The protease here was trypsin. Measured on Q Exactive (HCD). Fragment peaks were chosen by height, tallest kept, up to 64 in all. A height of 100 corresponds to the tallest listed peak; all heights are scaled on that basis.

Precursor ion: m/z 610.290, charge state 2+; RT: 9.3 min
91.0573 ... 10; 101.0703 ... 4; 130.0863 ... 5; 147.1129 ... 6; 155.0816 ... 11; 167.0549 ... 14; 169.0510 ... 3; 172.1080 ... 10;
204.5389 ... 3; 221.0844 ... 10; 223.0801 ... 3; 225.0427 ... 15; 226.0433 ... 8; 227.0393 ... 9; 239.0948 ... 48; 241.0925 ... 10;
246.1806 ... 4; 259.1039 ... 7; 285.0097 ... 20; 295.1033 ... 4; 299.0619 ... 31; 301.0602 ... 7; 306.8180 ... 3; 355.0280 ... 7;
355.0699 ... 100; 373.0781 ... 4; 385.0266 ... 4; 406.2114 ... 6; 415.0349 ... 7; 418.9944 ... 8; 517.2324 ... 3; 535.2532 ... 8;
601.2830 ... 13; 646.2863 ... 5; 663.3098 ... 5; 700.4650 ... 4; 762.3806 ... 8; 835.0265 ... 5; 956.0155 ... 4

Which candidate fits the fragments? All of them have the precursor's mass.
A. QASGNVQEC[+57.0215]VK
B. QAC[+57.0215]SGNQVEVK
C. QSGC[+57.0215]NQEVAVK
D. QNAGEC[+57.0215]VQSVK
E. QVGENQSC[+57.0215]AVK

A: QASGNVQEC[+57.0215]VK.

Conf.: 0.99
Labelled peaks:
101.0703,a1
130.0863,y1-NH3
147.1129,y1
172.1080,a2
246.1806,y2
406.2114,y3
535.2532,y4
601.2830,p-H2O 2+
646.2863,y5-NH3
663.3098,y5
762.3806,y6